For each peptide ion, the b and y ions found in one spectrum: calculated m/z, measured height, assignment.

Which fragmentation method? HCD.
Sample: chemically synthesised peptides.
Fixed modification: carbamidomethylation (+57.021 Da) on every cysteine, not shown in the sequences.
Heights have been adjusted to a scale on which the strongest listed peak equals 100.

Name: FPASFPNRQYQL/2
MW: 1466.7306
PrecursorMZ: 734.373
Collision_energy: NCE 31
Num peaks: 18
245.128 27 b2
260.160 4 y2
316.166 10 b3
403.198 16 b4
459.743 4 y7++
523.264 4 b9++
550.266 4 b5
604.796 3 b10++
660.838 16 y11++
668.825 6 b11++
821.426 5 y6
918.479 100 y7
1045.521 4 b9
1065.548 25 y8
1152.580 35 y9
1208.585 6 b10
1223.617 37 y10
1320.670 7 y11

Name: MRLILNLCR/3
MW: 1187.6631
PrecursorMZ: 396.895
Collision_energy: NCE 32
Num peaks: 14
144.578 1 b2++
175.119 31 y1
201.120 4 b3++
224.620 3 y3++
288.149 45 b2
335.150 50 y2
401.233 58 b3
448.234 44 y3
514.317 100 b4
529.319 2 y8++
562.277 73 y4
627.401 21 b5
675.361 11 y5
741.444 17 b6

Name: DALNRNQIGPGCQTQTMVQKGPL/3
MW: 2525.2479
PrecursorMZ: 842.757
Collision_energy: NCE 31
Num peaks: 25
132.102 4 y1
187.071 12 b2
229.155 44 y2
286.176 20 y3
300.155 5 b3
406.704 12 b7++
414.271 46 y4
542.330 26 y5
568.794 5 b11++
570.299 12 b5
641.398 20 y6
684.342 10 b6
695.844 6 y12++
772.439 16 y7
772.882 18 y14++
801.392 24 y15++
812.401 47 b7
873.486 27 y8
925.485 100 b8
982.506 73 b9
1001.545 10 y9
1102.593 13 y10
1136.581 10 b11
1149.557 7 b21++
1170.599 6 y21++

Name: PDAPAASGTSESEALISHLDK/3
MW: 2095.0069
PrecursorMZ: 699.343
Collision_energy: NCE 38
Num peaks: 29
147.113 17 y1
213.087 100 b2
262.140 18 y2
284.124 59 b3
375.224 24 y3
381.177 6 b4
413.245 2 y7++
448.764 2 y8++
452.214 22 b5
512.283 31 y4
513.285 7 y9++
523.251 24 b6
556.801 2 y10++
599.315 65 y5
610.283 10 b7
667.305 8 b8
712.399 42 y6
768.352 4 b9
825.483 27 y7
855.384 3 b10
896.520 27 y8
942.471 2 y19++
1025.563 8 y9
1112.595 21 y10
1241.637 6 y11
1328.669 8 y12
1429.717 3 y13
1486.738 3 y14
1573.770 4 y15

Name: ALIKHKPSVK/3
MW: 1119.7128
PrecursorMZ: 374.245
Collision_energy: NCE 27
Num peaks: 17
147.113 15 y1
185.128 23 b2
215.637 24 y4++
246.181 7 y2
279.684 5 y5++
333.213 8 y3
346.234 34 b6++
348.214 28 y6++
412.261 43 y7++
430.266 73 y4
468.803 100 y8++
487.811 8 b9++
525.345 35 y9++
558.361 15 y5
691.461 5 b6
695.420 44 y6
823.515 6 y7

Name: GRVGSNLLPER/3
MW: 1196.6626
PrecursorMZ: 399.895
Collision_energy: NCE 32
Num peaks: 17
175.119 32 y1
201.111 8 y3++
214.130 2 b2
257.653 1 y4++
286.151 2 b6++
304.162 5 y2
313.198 1 b3
342.693 2 b7++
370.220 2 b4
399.235 1 b8++
401.214 100 y3
457.252 3 b5
514.298 14 y4
571.295 58 b6
627.382 2 y5
684.379 38 b7
797.463 1 b8